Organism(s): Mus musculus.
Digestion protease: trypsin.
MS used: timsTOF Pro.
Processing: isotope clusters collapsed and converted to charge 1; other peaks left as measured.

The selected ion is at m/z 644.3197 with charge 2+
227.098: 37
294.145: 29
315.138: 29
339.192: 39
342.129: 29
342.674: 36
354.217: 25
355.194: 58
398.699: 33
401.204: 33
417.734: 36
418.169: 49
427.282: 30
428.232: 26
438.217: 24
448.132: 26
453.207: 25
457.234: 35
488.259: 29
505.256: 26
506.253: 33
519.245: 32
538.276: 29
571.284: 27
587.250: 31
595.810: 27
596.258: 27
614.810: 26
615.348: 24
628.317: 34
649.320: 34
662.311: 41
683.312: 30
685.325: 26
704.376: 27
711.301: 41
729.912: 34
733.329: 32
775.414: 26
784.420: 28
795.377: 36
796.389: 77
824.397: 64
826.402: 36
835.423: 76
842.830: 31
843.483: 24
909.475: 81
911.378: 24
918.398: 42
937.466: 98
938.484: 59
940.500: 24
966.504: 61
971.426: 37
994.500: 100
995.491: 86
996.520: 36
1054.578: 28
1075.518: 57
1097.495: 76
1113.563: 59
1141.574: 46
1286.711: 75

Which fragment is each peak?
294.145 y2, 711.301 b5, 824.397 b6, 937.466 b7, 994.500 b8, 1141.574 b9, 571.284 b9++, 835.423 y7-H2O, 418.169 b3-NH3, 683.312 a5, 966.504 a8

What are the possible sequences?
#1 YDREFLLGFQ	very high, 98%

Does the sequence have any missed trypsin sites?
Uncut after R3; total 1.

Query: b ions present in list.
b5, b6, b7, b8 and b9.

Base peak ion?
The identity of the m/z 994.500 peak is b8: the first 8 residues (YDREFLLG), charge 1+.